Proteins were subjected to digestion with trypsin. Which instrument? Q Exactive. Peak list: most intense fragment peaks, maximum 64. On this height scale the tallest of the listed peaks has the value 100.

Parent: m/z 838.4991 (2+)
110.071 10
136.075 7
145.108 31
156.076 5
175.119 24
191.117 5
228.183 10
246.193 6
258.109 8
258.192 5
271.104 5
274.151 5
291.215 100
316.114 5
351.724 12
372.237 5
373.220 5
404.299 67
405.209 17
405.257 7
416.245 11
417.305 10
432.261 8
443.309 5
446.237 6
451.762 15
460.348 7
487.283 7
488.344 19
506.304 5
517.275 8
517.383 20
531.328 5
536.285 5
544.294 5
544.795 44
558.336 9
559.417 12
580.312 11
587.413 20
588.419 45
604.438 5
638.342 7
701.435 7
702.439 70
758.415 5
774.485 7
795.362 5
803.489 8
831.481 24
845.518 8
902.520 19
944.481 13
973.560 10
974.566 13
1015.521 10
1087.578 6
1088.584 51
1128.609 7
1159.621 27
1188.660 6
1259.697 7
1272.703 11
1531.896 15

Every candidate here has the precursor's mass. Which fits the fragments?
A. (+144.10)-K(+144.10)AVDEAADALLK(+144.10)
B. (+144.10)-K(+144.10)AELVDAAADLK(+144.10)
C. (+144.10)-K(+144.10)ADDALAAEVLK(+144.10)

A
Matching the b and y ions to the spectrum gives 23 for A, 7 for B and 12 for C.

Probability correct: 99%
Annotated peaks:
tag ion	145.108
internal AAD	258.109
y1	291.215
internal DEA	316.114
y2	404.299
b1	417.305
b6++	451.762
a2	460.348
b7++	487.283
b2	488.344
y3	517.383
b8-NH3++	536.285
b8++	544.795
a3	559.417
b9++	580.312
b3	587.413
y4	588.419
b4	702.439
y6	774.485
a5	803.489
b5	831.481
y7	845.518
b6	902.520
b7	973.560
y8	974.566
b8	1088.584
b9	1159.621
y10	1188.660
y11	1259.697
b10	1272.703